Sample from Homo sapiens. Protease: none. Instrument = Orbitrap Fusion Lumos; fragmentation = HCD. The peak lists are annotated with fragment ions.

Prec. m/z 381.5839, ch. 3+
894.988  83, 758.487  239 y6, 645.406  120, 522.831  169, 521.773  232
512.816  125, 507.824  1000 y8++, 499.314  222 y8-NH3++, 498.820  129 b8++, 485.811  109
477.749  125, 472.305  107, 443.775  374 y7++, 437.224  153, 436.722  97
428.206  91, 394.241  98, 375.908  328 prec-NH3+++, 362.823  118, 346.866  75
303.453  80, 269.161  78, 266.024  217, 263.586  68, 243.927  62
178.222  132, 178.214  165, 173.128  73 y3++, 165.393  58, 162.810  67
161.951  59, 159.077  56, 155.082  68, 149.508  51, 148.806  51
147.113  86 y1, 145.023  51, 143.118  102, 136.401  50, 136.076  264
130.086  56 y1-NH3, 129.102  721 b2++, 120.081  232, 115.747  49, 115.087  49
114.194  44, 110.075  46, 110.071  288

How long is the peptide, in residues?
A total of 9 residues.

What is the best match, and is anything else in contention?
KKQKREVVK - confident

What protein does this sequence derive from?
Rho guanine nucleotide exchange factor 18 (ARHGEF18, Q6ZSZ5), residues 439 to 447.

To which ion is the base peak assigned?
At m/z 507.824: y8++, corresponding to the last 8 residues (KQKREVVK), charge 2+.

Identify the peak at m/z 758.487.
At m/z 758.487: y6, corresponding to the last 6 residues (KREVVK), charge 1+.

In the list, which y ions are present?
y1, y3, y6, y7 and y8.